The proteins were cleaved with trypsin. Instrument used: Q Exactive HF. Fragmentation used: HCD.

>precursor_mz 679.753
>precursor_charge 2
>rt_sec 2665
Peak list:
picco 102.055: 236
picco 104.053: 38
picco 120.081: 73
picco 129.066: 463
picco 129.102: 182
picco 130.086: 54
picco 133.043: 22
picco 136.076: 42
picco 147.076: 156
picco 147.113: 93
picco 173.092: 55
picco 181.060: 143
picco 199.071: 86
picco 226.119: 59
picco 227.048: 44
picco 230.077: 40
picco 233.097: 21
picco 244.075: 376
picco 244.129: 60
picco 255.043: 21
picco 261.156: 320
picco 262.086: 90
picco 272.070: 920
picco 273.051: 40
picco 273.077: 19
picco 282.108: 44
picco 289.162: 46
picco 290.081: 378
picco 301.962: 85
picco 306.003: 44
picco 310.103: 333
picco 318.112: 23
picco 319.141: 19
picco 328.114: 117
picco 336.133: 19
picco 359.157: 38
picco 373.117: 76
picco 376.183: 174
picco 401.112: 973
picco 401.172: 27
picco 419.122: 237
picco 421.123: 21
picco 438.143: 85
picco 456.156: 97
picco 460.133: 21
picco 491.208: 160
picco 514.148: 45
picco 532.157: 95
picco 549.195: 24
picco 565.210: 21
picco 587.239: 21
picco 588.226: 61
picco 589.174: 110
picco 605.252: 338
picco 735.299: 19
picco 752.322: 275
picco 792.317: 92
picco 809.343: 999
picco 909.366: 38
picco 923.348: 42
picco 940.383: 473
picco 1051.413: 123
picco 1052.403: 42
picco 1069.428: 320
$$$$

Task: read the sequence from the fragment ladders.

The uncharged mass of the precursor at m/z 679.753 (2+) is 1357.491 Da.

With water plus a proton (19.018) as the starting point, the y ladder from the C-terminus reads:
y1 147.113: +128.095 = K
y2 261.156: +114.043 = N
y3 376.183: +115.027 = D
y4 491.208: +115.025 = D
y5 605.252: +114.044 = N
y6 752.322: +147.070 = F
y7 809.343: +57.021 = G
y8 940.383: +131.040 = M
y9 1069.428: +129.045 = E
Subtracting the last y ion from MH+: 289.07 = perhaps C(+57.02) + E (order unknown)

Here is the b series, read from the N-terminus and starting from a proton (1.007):
b2 290.081: +289.074 = perhaps C(+57.02) + E (order unknown)
b3 419.122: +129.041 = E

These singly charged ions give only part of the sequence: {289.074}EMGFNDDNK.

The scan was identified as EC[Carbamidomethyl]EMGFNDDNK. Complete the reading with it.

289.074 = EC[Carbamidomethyl] (calculated 289.073)
The whole peptide comes to 1357.491 Da, against 1357.491 measured.

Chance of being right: 0.99
Ions assigned:
y(7)	809.34
b(3)-H2O	401.11
b(2)-H2O	272.07
y(8)	940.38
b(2)	290.08
y(5)	605.25
y(9)	1069.43
y(2)	261.16
y(6)	752.32
b(3)	419.12
a(1)	102.06
y(1)-H2O	129.10
y(3)	376.18
y(4)	491.21
y(9)-H2O	1051.41
b(5)-H2O	589.17
b(4)-H2O	532.16
y(1)	147.11
y(7)-NH3	792.32
a(2)	262.09
immonium F	120.08
y(5)-NH3	588.23
y(2)-NH3	244.13
y(1)-NH3	130.09
y(8)-NH3	923.35
y(9)-NH3	1052.40
int(ND)	230.08
y(3)-NH3	359.16
immonium M	104.05
int(EMG)	318.11
immonium C(cam)	133.04
y(5)-H2O	587.24
int(C[Carbamidomethyl]EM)	421.12
y(6)-NH3	735.30
int(GFN)	319.14